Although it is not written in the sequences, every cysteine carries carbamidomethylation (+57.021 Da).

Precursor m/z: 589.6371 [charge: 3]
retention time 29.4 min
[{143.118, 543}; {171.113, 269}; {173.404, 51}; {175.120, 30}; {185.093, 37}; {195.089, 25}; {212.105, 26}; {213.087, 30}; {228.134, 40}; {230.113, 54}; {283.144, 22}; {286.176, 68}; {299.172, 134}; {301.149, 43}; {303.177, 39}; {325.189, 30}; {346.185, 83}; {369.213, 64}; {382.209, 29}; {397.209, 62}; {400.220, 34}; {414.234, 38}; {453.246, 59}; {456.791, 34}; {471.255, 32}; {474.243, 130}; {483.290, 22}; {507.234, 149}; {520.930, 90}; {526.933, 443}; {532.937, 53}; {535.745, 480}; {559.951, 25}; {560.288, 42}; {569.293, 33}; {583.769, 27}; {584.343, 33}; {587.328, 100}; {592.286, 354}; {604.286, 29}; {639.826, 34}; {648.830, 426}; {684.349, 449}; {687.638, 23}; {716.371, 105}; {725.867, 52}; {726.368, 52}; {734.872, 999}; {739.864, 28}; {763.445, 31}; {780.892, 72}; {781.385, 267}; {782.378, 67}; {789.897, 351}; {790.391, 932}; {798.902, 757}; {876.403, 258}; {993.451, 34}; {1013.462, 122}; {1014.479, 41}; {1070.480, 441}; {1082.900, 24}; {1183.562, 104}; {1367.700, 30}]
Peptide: AVQTALIGHCELQGNR
Assignment confidence: 99%
Other contenders: none close
Modifications: only the fixed ones
Share of listed intensity explained: 83%
Bonds covered: 13 of 15
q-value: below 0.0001
Organism: Ferrimicrobium acidiphilum
Neutral mass: 1765.889 Da
Peaks accounted for: 734.872: y13^2 | 790.391: y14-NH3^2 | 798.902: y14^2 | 143.118: a2 | 535.745: y9^2 | 684.349: y12^2 | 1070.480: y9 | 648.830: y11^2 | 592.286: y10^2 | 789.897: y14-H2O^2 | 171.113: b2 | 876.403: y7 | 507.234: y8^2 | 299.172: b3 | 474.243: y4 | 1013.462: y8 | 716.371: y6 | 1183.562: y10 | 587.328: y5 | 346.185: y3 | 286.176: int. TAL | 453.246: b5-H2O | 230.113: int. QT | 532.937: y14^3 | 726.368: y13-H2O^2 iso1 | 725.867: y13-H2O^2 | 301.149: int. QTA | 228.134: int. VQ | 414.234: int. QTAL | 639.826: y11-H2O^2 | 400.220: b4 | 584.343: b6 | 471.255: b5 | 1367.700: y12 | 175.120: y1 | 382.209: b4-H2O | 583.769: y10-NH3^2 | 212.105: int. QT-H2O | 195.089: int. GH

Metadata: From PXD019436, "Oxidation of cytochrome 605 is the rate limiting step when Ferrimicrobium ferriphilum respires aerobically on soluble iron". The sample was obtained from Ferrimicrobium acidiphilum DSM 19497. Sample conditions: strain: DSM 19497; material: cells. Protease: trypsin. MS/MS on Orbitrap Fusion, fragmentation by HCD.